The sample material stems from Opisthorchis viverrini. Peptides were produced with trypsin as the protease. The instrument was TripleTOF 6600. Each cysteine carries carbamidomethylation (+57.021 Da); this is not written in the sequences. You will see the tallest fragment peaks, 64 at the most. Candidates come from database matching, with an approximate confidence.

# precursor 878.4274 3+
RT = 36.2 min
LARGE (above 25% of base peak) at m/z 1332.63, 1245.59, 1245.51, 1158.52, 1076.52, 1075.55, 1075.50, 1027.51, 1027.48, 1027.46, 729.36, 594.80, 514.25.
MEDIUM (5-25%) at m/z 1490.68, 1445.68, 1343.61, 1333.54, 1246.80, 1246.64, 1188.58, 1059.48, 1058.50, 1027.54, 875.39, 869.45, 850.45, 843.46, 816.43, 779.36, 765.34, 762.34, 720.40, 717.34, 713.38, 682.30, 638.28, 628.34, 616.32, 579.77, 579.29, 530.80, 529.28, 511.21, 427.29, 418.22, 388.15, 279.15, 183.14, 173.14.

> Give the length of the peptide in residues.
Residue count: 23.

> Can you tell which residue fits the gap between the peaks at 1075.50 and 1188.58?
gap=113.08; residue=leucine or isoleucine (L/I); residue mass=113.08

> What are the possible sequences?
QNKFEEVEAILSSMPNSPDVGWR
Chance of being right: 99%

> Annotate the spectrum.
y3 (418.22); internal PNSPD (511.21); y9^2 (514.25); y10^2 (579.77); b10^2 (594.80); y6 (729.36); y9 (1027.51); y19^2 (1058.50); b9 (1075.50); b9 isotope (1076.52); y10 (1158.52); b10 (1188.58); y11 (1245.59); y12 (1332.63); y13 (1445.68)

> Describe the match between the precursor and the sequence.
The expected m/z is 878.4270, making the error +0.5 ppm.

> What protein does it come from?
Uncharacterized protein (X801_00351, A0A1S8XAJ5), residues 14 to 36.